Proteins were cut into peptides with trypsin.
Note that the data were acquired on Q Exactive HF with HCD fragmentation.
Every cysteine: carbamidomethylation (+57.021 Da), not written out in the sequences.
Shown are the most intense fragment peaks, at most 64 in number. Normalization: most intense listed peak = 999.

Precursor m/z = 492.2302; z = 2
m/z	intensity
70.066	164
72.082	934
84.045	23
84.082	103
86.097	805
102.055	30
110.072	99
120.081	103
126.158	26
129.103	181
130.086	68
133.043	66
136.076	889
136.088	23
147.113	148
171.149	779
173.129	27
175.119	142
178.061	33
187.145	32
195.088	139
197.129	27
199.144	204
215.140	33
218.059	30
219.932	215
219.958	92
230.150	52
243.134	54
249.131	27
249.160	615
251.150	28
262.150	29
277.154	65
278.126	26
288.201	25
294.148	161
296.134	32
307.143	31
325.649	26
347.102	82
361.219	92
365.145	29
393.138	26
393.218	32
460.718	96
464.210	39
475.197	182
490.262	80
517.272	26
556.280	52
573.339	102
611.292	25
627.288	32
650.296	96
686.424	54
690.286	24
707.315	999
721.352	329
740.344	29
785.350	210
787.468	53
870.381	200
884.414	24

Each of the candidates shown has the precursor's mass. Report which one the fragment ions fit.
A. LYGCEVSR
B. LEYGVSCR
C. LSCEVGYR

Chosen: A (LYGCEVSR).

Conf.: fairly confident, 90%
Marked peaks: 175.119 y1, 262.150 y2, 361.219 y3, 490.262 y4, 650.296 y5, 325.649 y5++, 707.315 y6, 870.381 y7, 277.154 b2, 690.286 y6-NH3, 249.160 a2, 218.059 int. GC, 347.102 int. GCE, 72.082 imm V, 84.045 imm E-H2O, 86.097 imm L/I, 102.055 imm E, 133.043 imm C(cam), 136.076 imm Y